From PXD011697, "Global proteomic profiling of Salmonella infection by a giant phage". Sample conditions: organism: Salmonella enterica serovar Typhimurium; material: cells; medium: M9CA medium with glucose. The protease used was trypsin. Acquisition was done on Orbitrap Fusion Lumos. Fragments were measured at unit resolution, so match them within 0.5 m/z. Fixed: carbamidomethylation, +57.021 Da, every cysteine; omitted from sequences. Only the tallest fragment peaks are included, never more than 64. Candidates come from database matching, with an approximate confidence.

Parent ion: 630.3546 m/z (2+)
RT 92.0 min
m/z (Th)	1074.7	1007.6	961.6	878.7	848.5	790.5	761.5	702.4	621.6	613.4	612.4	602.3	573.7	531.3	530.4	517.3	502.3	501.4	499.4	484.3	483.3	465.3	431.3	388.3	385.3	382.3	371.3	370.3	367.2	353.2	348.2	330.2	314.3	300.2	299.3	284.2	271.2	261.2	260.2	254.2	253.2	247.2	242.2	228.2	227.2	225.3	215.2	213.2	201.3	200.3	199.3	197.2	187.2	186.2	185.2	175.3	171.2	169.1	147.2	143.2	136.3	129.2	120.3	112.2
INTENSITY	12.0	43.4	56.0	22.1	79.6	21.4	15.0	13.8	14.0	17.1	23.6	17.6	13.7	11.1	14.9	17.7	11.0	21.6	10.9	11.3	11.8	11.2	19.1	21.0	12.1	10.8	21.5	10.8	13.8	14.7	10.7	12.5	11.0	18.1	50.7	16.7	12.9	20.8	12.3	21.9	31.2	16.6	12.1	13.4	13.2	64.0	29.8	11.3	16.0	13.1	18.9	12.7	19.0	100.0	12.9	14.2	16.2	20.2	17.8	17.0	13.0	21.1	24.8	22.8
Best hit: ANILSEMLQLK (99%)
PTMs: none; Error: -0.7 ppm; Intensity explained: 38%; Backbone bonds with an ion: 8 of 10; Measured neutral mass: 1258.695 Da; Order not shown by the fragments: A1-N2, E6-M7
Fragment assignments: 129.2 -> y1-H2O | 147.2 -> y1 | 169.1 -> b2-NH3 | 186.2 -> b2 | 242.2 -> y2-H2O | 260.2 -> y2 | 271.2 -> a3 | 299.3 -> b3 | 370.3 -> y3-H2O | 371.3 -> y3-NH3 | 388.3 -> y3 | 499.4 -> b5 | 501.4 -> y4 | 621.6 -> p-H2O++ | 761.5 -> y6 | 848.5 -> y7 | 961.6 -> y8 | 1074.7 -> y9